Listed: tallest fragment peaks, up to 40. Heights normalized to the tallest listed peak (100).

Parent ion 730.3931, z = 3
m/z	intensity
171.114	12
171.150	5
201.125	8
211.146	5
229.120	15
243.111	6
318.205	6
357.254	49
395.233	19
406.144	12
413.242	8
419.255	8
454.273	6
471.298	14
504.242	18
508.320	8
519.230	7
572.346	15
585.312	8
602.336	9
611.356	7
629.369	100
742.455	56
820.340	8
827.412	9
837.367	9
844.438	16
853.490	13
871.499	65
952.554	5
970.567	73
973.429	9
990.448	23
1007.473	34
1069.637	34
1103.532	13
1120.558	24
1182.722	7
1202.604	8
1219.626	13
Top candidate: AVFNGLNQM(+31.99)IVVELGTNPLK (confidence 90%)
Modified residues: dioxidation on M9 | Calculated monoisotopic mass: 2188.1562 Da | Precursor mass error: +0.6 ppm | Intensity explained: 87% | Backbone bonds with an ion: 12 of 19 | Stretches of unproven order: A1-V2, F3-L6, N7-Q8, P18-K20
Peak identities: 171.114 = b2; 201.125 = internal VE-CO; 211.146 = internal PL; 229.120 = internal VE; 243.111 = internal NQ; 357.254 = y3; 406.144 = internal NQM(+31.99); 454.273 = y4-NH3; 471.298 = y4; 519.230 = internal LNQM(+31.99); 572.346 = y5; 585.312 = b6-NH3; 602.336 = b6; 611.356 = y6-H2O; 629.369 = y6; 742.455 = y7; 827.412 = b8-NH3; 844.438 = b8; 853.490 = y8-H2O; 871.499 = y8; 952.554 = y9-H2O; 970.567 = y9; 990.448 = b9-NH3; 1007.473 = b9; 1069.637 = y10; 1103.532 = b10-NH3; 1120.558 = b10; 1182.722 = y11; 1202.604 = b11-NH3; 1219.626 = b11

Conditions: Organism(s): Sus scrofa. Experimental condition: material: small intestinal submucosa; treatment: decellularized (commercial). Proteins were digested with trypsin. Data acquired on Orbitrap Fusion.